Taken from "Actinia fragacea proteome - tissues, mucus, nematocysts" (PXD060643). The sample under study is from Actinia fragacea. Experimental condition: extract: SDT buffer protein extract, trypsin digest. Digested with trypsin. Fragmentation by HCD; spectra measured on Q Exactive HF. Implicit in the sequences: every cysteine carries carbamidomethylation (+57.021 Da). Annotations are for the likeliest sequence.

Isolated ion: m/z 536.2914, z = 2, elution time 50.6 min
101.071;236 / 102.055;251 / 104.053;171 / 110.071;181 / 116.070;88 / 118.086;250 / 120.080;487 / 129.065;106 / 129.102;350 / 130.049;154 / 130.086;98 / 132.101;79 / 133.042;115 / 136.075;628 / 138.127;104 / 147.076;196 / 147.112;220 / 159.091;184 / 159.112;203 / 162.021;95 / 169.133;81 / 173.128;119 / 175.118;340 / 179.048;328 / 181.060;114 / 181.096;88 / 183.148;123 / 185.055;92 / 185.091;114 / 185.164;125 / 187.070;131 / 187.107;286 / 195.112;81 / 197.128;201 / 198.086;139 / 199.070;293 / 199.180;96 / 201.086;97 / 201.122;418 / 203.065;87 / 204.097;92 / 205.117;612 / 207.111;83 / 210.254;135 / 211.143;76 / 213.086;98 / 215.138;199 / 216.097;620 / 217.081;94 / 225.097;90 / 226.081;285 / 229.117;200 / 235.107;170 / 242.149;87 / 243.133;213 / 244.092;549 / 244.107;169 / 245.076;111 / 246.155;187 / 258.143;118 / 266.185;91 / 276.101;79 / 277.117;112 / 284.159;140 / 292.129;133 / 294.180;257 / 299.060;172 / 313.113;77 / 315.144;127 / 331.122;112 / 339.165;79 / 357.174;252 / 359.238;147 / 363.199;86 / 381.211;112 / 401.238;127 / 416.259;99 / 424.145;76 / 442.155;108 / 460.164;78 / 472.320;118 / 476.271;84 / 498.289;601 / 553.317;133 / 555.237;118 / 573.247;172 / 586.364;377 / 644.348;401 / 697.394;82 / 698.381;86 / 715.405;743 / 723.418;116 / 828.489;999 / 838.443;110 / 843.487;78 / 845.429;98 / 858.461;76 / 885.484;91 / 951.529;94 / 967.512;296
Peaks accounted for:
y1 175.118
y2 246.155
y3 359.238
y4 472.320
y5 586.364
y6 715.405
y7 828.489
b2 244.092
b3 357.174
y6-H2O 697.394
y6-NH3 698.381
b2-H2O 226.081
b3-H2O 339.165
a2 216.097
immonium E 102.055
Leading candidate: NELENLLAR (prob. 0.99)
Modified residues: none | Elemental formula: C45H78N14O16 | Calculated monoisotopic mass: 1070.5720 Da | Precursor mass error: -3.5 ppm | Share of listed intensity explained: 27% | Measured neutral mass: 1070.568 Da